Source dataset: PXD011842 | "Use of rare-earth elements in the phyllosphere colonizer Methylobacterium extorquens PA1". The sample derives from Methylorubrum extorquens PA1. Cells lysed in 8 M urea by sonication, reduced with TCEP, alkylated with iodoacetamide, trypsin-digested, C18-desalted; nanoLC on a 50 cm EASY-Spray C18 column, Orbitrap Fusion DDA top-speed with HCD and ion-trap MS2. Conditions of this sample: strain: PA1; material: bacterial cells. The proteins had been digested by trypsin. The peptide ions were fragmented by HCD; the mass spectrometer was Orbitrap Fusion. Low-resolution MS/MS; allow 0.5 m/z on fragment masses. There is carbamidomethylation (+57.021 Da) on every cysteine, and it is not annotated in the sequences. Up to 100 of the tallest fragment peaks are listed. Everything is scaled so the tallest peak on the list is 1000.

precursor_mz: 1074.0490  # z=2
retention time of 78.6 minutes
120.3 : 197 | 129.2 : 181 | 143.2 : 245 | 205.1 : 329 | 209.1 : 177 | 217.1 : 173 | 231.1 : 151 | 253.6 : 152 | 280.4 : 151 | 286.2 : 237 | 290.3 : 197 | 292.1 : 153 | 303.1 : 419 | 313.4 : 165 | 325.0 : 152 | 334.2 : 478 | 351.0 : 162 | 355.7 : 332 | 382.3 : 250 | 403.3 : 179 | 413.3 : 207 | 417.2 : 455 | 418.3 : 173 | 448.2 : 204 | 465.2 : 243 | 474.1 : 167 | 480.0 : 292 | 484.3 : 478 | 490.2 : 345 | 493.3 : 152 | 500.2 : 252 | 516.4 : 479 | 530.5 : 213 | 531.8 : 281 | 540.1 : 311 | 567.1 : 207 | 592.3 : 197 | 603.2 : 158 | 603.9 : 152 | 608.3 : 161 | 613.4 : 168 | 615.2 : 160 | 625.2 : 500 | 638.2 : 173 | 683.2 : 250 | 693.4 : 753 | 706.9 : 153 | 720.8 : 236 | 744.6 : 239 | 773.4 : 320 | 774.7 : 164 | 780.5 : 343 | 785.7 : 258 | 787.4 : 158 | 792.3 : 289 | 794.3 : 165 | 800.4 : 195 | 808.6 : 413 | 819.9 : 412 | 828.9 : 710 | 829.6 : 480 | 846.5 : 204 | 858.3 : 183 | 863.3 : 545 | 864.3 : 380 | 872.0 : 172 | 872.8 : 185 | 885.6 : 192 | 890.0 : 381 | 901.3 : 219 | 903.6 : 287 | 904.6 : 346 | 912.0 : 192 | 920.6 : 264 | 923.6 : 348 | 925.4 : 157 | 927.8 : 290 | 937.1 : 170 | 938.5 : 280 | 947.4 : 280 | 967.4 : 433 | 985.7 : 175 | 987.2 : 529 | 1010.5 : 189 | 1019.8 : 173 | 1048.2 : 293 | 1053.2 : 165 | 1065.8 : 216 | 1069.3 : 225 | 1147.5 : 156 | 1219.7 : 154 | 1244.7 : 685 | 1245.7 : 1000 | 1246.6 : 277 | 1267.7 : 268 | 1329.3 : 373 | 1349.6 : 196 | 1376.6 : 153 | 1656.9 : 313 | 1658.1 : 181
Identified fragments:
303.1: y3 +GAR
417.2: y4 +N
693.4: y6 +YL
792.3: y7 +V
863.3: y8 +A
1147.5: y11 +QGV
1244.7: y12 +P
828.9: y17++
872.0: y18++ +S
205.1: b2 +GF
334.2: b3 +E
286.2: y3-NH3
846.5: y8-NH3
1267.7: b14-NH3
418.3: y4 13C
864.3: y8 13C
Ranked matches:
1. GFEASPLGGSPQGVAVYLNGAR - confident, 99%
PTMs: none | Intensity explained: 23% | Backbone bonds with an ion: 11 of 21 | Neutral mass: 2146.083 Da